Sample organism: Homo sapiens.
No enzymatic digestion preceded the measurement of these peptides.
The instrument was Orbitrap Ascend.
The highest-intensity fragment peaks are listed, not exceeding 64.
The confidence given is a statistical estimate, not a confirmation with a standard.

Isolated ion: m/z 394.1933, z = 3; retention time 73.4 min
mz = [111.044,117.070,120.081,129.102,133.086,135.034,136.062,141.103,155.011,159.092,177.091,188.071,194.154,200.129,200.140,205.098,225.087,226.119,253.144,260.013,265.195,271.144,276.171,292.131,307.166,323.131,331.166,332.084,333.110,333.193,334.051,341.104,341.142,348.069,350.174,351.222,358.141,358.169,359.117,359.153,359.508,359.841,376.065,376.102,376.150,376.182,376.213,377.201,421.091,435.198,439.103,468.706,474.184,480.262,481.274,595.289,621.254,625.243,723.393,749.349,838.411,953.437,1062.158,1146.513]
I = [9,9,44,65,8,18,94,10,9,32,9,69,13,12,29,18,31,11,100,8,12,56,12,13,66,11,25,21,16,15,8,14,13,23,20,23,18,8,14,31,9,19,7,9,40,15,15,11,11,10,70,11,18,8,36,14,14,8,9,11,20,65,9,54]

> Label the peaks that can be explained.
imm. F = 120.081, imm. W = 159.092, a2 = 200.140, y1 = 205.098, y2 = 333.193, y7-NH3++ = 468.706, y3 = 480.262, y4 = 595.289, y6 = 838.411, y7 = 953.437

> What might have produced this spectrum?
NIDDKDFKW
Certainty: 99%

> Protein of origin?
Nuclear receptor coactivator 6 (NCOA6, Q14686), residues 55 to 63.

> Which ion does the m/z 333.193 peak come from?
The peak at m/z 333.193 is the ion y2, which here means the last 2 residues (KW), charge 1+.

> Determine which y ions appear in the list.
y1, y2, y3, y4, y6 and y7.